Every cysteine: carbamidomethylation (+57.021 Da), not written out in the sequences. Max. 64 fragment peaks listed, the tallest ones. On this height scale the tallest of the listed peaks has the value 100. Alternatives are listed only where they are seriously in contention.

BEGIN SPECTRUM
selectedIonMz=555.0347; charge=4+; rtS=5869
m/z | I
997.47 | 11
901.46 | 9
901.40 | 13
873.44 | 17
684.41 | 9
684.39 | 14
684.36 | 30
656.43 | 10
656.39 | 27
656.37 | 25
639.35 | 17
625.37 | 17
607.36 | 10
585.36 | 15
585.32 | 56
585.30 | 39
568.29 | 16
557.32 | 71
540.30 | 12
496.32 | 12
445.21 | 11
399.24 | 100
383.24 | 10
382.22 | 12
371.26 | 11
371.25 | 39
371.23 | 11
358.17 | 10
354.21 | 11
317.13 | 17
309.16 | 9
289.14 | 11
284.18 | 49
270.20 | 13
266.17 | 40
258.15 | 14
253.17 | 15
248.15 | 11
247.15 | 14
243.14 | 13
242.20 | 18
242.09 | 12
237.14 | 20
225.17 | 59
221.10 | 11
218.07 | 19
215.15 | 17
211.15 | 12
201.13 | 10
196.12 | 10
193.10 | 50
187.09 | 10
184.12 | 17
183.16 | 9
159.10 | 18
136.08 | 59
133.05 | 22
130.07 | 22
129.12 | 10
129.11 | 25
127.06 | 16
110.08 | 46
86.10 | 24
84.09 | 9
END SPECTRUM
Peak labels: 399.24: b3; 557.32: a4; 585.32: b4; 284.18: y2; 371.25: a3; 656.39: a5; 242.20: a2; 873.44: a7; 317.13: internal VCG; 625.37: y5; 568.29: b4-NH3; 253.17: b2-NH3; 684.39: b5; 270.20: b2; 382.22: b3-NH3; 496.32: y4; 129.12: a1; 383.24: y3; 607.36: y5-H2O; 901.46: b7
Sequences that fit:
1) RIEWVCGVGYGSDIELVHK (confidence 0.99)
Mods: only the fixed ones
Elemental formula: C99H153N27O29S
Theoretical neutral mass: 2216.1048 Da
Backbone bonds with an ion: 9 of 18
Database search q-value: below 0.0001
Observed mass: 2216.110 Da

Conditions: Recorded for this sample: organism: Helicobacter pylori. Proteolysis: trypsin.